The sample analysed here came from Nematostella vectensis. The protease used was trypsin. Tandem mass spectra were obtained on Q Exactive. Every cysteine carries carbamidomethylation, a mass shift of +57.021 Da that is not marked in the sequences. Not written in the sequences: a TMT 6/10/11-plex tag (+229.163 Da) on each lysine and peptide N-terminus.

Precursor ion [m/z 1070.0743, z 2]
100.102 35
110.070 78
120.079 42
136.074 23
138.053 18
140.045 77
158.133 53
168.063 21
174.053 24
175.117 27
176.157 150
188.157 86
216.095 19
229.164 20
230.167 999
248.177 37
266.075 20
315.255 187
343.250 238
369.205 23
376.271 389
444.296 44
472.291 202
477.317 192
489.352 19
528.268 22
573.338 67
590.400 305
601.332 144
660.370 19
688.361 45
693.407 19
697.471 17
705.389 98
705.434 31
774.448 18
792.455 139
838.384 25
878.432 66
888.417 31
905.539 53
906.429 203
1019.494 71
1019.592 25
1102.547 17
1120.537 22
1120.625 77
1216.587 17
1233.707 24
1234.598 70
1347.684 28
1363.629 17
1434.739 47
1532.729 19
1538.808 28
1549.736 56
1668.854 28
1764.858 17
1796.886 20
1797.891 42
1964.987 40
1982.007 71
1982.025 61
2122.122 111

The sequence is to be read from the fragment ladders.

The precursor ion at m/z 1070.0743 carries charge 2+, so its neutral mass is 2138.134 Da.

Reading from the C-terminal end, the y series starts at water plus a proton (19.018):
y1 376.271: +357.253 = K(+229.16)
y2 477.317: +101.046 = T
y3 590.400: +113.083 = L/I
y5 792.455: +202.055 = possibly D + S (order not shown)
y6 905.539: +113.084 = L/I
y8 1120.625: +215.086 = possibly N + T, or Q + S (order not shown)
y9 1233.707: +113.082 = L/I
y 1538.808: +305.101 = a stretch of undetermined residues
y 1796.886: +258.078 = tentatively E + E
From the last y ion to the intact peptide (MH+): 342.26 = L/I with the terminal +229.16

b ladder as read from the N-terminus, with a proton (1.007) as the base:
b1 343.250: +342.243 = L/I with the terminal +229.16
b2 472.291: +129.041 = E
b3 601.332: +129.041 = E
b4 688.361: +87.029 = S
b 906.429: +218.068 = possibly A + M(+15.99), or M + S (order not shown)
b 1234.598: +328.169 = a stretch of undetermined residues
b 1347.684: +113.086 = L/I
b 1549.736: +202.052 = possibly D + S (order not shown)
The last b ion falls 571.39 short of MH+ minus water, which corresponds to a stretch of undetermined residues

Result: LEES[218.068 Da]L[215.086 Da]L[202.052 Da]LTK, incomplete where a mass is shown. L stands for leucine or isoleucine, which have the same mass.

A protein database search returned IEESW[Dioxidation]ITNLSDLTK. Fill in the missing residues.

The gap of 218.068 is W[Dioxidation], calculated 218.069.
The gap of 215.086 is TN, calculated 215.091.
The gap of 202.052 is SD, calculated 202.059.
The peptide's calculated mass is 2138.151 Da.

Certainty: probable, 90%
Ions assigned:
TN internal 216.095
intact tag 230.167
a1 315.255
b1 343.250
y1 376.271
a2 444.296
b2 472.291
y2 477.317
a3 573.338
y3 590.400
b3 601.332
a4 660.370
b4 688.361
y5-H2O 774.448
y5 792.455
a5 878.432
b5-H2O 888.417
y6 905.539
b5 906.429
b7-H2O 1102.547
y8 1120.625
b8-H2O 1216.587
y9 1233.707
b8 1234.598
b9 1347.684
y11 1538.808
b11 1549.736
y13 1796.886
y13 13C 1797.891